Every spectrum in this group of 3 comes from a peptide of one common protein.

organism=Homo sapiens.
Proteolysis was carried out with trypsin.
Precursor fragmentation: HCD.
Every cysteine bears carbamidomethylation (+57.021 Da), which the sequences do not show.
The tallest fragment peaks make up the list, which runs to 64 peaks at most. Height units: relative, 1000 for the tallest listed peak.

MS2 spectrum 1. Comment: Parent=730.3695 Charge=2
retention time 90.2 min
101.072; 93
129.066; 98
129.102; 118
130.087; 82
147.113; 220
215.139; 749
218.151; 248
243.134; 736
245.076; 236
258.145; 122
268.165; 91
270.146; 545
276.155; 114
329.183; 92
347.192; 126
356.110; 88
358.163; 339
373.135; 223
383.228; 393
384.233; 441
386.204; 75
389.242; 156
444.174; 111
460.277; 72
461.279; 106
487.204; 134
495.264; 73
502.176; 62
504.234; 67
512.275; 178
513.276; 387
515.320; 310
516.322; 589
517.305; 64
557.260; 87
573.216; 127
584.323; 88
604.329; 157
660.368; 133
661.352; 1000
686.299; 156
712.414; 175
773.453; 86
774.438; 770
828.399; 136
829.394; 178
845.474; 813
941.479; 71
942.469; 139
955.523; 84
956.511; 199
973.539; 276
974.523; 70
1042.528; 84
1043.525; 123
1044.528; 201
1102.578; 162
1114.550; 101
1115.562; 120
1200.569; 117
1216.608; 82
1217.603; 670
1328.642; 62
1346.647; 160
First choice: IEDEQALGSQLQ[Deamidated]K (99%)
Peak assignments: 101.072 is Q immonium; 129.102 is y1-H2O; 130.087 is y1-NH3; 147.113 is y1; 215.139 is a2; 243.134 is b2; 245.076 is int. ED; 258.145 is y2-H2O; 276.155 is y2; 329.183 is int. SQL; 358.163 is b3; 373.135 is int. DEQ; 386.204 is int. LGSQ; 389.242 is y3; 444.174 is int. DEQA; 487.204 is b4; 502.176 is int. EDEQ; 517.305 is y4; 604.329 is y5; 661.352 is y6; 686.299 is b6; 774.438 is y7; 845.474 is y8; 955.523 is y9-H2O; 956.511 is y9-NH3; 973.539 is y9; 1102.578 is y10; 1200.569 is y11-NH3; 1217.603 is y11; 1328.642 is y12-H2O; 1346.647 is y12

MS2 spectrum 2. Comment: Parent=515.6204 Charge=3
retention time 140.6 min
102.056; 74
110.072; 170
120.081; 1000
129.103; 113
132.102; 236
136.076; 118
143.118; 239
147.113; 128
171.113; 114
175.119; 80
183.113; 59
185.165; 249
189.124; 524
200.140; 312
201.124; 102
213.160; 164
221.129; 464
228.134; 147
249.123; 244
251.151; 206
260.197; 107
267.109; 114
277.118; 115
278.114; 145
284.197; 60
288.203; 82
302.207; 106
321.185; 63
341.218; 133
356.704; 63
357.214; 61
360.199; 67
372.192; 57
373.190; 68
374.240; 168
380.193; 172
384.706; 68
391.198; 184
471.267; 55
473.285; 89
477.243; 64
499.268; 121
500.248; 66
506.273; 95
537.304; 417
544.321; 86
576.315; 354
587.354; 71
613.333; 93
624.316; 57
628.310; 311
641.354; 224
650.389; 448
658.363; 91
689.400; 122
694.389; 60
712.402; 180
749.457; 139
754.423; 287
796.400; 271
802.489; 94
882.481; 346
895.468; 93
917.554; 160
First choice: TFLHEPAVLYNLK (99%)
Peak assignments: 102.056 is E immonium; 110.072 is H immonium; 120.081 is F immonium; 129.103 is y1-H2O; 136.076 is Y immonium; 143.118 is int. AV-CO; 147.113 is y1; 171.113 is int. AV; 185.165 is int. VL-CO; 200.140 is int. NL-CO; 213.160 is int. VL; 221.129 is a2; 228.134 is int. NL; 249.123 is b2; 251.151 is int. LH; 260.197 is y2; 267.109 is int. HE; 278.114 is int. YN; 284.197 is int. AVL; 357.214 is y3-NH3; 374.240 is y3; 380.193 is int. LHE; 391.198 is int. LYN; 477.243 is int. LHEP; 499.268 is b4; 537.304 is y4; 628.310 is b5; 650.389 is y5; 749.457 is y6; 796.400 is b7; 895.468 is b8; 917.554 is y8

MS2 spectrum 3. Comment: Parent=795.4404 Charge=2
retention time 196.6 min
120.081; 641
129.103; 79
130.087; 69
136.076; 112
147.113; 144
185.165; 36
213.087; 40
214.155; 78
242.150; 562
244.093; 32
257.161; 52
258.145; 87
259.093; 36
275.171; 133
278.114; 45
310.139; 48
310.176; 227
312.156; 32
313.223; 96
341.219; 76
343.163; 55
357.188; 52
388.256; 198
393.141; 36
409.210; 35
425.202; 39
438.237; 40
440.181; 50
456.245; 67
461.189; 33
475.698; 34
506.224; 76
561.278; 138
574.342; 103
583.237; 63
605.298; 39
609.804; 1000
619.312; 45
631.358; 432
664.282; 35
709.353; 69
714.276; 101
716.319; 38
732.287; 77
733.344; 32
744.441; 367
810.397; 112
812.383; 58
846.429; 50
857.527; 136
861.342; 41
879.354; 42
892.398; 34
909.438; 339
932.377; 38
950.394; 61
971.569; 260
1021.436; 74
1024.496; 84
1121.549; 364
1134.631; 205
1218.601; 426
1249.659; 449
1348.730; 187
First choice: AGIVDYNIIGWLQK (99%)
Peak assignments: 129.103 is y1-H2O; 130.087 is y1-NH3; 136.076 is Y immonium; 147.113 is y1; 214.155 is a3; 242.150 is b3; 257.161 is y2-H2O; 258.145 is y2-NH3; 275.171 is y2; 278.114 is int. YN; 313.223 is a4; 341.219 is b4; 388.256 is y3; 393.141 is int. DYN; 438.237 is b5-H2O; 456.245 is b5; 506.224 is int. DYNI; 619.312 is b6; 631.358 is y5; 716.319 is b7-NH3; 744.441 is y6; 846.429 is b8; 857.527 is y7; 971.569 is y8; 1134.631 is y9; 1249.659 is y10; 1348.730 is y11

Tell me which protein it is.
Myosin-7 (MYH7, P12883).